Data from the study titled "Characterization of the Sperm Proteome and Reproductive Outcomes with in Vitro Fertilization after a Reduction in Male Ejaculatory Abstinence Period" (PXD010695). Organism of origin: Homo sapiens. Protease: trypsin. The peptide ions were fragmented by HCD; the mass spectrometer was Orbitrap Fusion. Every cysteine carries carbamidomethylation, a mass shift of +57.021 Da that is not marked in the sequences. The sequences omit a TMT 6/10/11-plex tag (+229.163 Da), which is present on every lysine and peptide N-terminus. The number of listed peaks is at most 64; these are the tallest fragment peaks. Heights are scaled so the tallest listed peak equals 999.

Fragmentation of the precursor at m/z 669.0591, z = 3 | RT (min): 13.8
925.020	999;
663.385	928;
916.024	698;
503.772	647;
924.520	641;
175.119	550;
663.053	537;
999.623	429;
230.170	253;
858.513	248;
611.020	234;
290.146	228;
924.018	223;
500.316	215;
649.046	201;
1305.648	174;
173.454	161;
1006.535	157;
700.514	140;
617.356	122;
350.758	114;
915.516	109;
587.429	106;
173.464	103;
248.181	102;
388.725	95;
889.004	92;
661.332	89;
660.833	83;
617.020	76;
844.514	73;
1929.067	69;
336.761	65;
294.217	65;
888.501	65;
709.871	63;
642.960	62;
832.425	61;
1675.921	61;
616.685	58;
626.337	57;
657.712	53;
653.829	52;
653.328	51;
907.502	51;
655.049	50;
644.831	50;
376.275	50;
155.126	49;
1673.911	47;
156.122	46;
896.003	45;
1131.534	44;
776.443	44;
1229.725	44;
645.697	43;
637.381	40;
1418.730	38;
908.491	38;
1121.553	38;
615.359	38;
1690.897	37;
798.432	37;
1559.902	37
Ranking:
* KLPSDTEKEDR (confidence 0.99)
Calculated monoisotopic mass: 2004.1460 Da
Precursor mass error: +4.7 ppm
Bonds covered: 7 of 10
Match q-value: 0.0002
Protein match: Reticulon-4 (RTN4, Q9NQC3)
Protein positions: 980-990
Residues whose order the peaks leave open: P3-S4, T6-E7, K8-E9
Peaks accounted for:
175.119  y1
230.170  whole tag
290.146  y2
294.217  b1^2
350.758  b2^2
388.725  y4^2
500.316  b5^2
503.772  y6^2
587.429  b1
615.359  b7^2
653.328  y9^2
653.829  y9^2 isotope
663.053  precursor-H2O^3
663.385  precursor-NH3^3
700.514  b2
709.871  y10^2
776.443  y4
858.513  b9^2
907.502  b10-NH3^2
916.024  b10^2
999.623  b5
1006.535  y6
1121.553  y7
1229.725  b7
1305.648  y9
1418.730  y10